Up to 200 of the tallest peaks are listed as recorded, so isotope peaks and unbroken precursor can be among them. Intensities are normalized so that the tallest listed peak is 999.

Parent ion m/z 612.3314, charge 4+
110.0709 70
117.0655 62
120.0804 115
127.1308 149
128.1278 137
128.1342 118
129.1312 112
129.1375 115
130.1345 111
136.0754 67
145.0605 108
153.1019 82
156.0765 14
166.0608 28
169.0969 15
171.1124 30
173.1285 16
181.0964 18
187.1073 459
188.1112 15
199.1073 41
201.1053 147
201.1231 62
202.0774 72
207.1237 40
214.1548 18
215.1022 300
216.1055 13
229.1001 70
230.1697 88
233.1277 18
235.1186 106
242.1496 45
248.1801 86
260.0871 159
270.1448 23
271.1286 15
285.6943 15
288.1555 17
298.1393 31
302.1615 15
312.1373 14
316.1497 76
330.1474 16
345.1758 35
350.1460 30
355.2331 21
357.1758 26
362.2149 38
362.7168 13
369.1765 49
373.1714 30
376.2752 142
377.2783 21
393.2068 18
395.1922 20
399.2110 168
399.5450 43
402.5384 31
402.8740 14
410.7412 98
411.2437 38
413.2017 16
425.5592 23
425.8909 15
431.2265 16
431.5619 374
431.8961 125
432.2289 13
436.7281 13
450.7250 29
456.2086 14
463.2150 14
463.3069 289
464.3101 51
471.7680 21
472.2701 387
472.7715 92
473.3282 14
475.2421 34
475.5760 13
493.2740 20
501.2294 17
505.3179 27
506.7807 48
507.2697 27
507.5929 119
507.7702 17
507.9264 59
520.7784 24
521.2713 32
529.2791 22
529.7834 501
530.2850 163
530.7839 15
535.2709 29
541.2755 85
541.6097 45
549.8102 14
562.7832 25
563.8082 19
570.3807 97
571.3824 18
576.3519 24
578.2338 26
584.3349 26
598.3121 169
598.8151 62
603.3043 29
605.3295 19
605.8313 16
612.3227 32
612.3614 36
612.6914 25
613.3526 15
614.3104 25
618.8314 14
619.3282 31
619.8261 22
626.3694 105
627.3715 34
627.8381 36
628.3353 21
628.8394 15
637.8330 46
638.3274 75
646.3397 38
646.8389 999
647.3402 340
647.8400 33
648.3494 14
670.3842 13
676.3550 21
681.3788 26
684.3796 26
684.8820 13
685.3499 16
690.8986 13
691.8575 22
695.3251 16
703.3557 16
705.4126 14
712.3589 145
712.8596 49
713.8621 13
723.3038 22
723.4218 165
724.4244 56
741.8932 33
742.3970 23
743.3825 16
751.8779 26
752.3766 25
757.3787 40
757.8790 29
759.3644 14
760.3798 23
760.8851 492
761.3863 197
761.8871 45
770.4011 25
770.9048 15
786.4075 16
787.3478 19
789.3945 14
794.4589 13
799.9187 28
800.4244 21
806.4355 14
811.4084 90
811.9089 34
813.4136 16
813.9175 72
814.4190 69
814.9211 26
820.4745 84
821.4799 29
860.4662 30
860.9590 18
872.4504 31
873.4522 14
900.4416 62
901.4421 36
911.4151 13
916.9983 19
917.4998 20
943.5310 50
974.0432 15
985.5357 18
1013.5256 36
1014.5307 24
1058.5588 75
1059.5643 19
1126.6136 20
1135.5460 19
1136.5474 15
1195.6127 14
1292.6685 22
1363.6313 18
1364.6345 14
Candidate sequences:
#1 (tmt)-SGDIQLISHDSMLPPYSK(tmt) (0.90)
Formula: C103[13C]8H178N24[15N]2O33S | Monoisotopic mass: 2445.2979 Da | Error: -0.6 ppm | Matched intensity: 20% | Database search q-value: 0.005 | Order not shown by the fragments: S1-S11
Marked peaks:
- 376.2752: y1
- 463.3069: y2
- 626.3694: y3
- 723.4218: y4
- 362.2149: y4++
- 820.4745: y5
- 410.7412: y5++
- 691.8575: b11++
- 757.3787: b12++
- 813.9175: b13++
- 705.4126: y4-H2O
- 110.0709: imm(H)
- 136.0754: imm(Y)
- 230.1697: whole tag
- 127.1308: tag reporter
- 128.1278: tag reporter
- 128.1342: tag reporter
- 129.1312: tag reporter
- 129.1375: tag reporter
- 130.1345: tag reporter
- 362.7168: y4++ isotope
- 377.2783: y1 isotope
- 411.2437: y5++ isotope
- 464.3101: y2 isotope
- 627.3715: y3 isotope
- 724.4244: y4 isotope
- 757.8790: b12++ isotope
- 814.4190: b13++ isotope
- 814.9211: b13++ 2nd isotope
- 821.4799: y5 isotope

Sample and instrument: Sampled organism(s): Chryseobacterium sp. P567. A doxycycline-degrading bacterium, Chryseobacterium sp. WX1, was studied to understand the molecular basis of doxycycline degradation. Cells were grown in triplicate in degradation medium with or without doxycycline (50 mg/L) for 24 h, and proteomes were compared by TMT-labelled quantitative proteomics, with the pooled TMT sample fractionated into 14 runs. Recorded for this sample: strain: WX1; material: cells; time: 24 h; medium: doxycycline degradation medium. The protease here was trypsin. The peptide ions were fragmented by HCD; the mass spectrometer was Orbitrap Exploris 480.